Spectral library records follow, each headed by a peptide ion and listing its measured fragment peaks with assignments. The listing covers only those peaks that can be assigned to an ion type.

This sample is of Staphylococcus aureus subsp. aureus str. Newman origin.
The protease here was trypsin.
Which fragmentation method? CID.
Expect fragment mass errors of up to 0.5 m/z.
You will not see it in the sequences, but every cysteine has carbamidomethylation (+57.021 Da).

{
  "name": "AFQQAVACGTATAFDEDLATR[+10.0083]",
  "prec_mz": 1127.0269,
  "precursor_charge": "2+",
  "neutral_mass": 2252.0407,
  "mz": [1780.09, 1778.96, 1708.98, 1707.97, 1609.86, 1608.82, 1591.96, 1590.86, 1538.77, 1537.80, 1520.85, 1519.73, 1424.83, 1378.81, 1377.79, 1359.85, 1321.76, 1320.81, 1277.81, 1259.67, 1220.73, 1219.81, 1207.73, 1206.76, 1188.76, 1149.65, 1148.73, 1106.64, 1105.66, 1087.58, 1048.70, 1047.65, 1035.56, 1034.58, 1016.62, 1009.01, 977.62, 976.66, 954.22, 933.56, 877.59, 876.59, 859.58, 830.63, 829.50, 716.52, 714.50, 645.43, 628.44, 585.44, 546.37],
  "intensity": [8, 10, 22, 28, 62, 100, 9, 22, 42, 69, 9, 18, 16, 36, 78, 13, 8, 19, 11, 17, 19, 38, 8, 13, 16, 29, 93, 9, 26, 26, 20, 56, 8, 29, 8, 8, 23, 56, 13, 8, 8, 27, 10, 10, 41, 16, 18, 29, 10, 8, 13],
  "ion": ["y17 iso1", "y17", "y16 iso1", "y16", "y15 iso1", "y15", "y15-H2O iso1", "y15-H2O", "y14 iso1", "y14", "y14-H2O iso1", "y14-H2O", "b14", "y13 iso1", "y13", "y13-H2O", "y12 iso1", "y12", "b13", "b13-H2O", "y11 iso1", "y11", "b12 iso1", "b12", "b12-H2O", "y10 iso1", "y10", "b11 iso1", "b11", "b11-H2O", "y9 iso1", "y9", "b10 iso1", "b10", "b10-H2O", "y19-H2O++", "y8 iso1", "y8", "y18++", "b9", "b8 iso1", "b8", "b8-NH3", "y7 iso1", "y7", "b7", "y6", "b6", "b6-NH3", "y5", "b5"]
}
Est. probability: 0.99

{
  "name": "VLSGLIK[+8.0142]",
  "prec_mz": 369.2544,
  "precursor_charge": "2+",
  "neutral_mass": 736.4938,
  "mz": [638.46, 525.38, 438.36, 360.14, 213.07, 185.12],
  "intensity": [11, 100, 3, 63, 25, 28],
  "ion": ["y6", "y5", "y4", "parent-H2O++", "b2", "a2"]
}
Est. probability: 0.99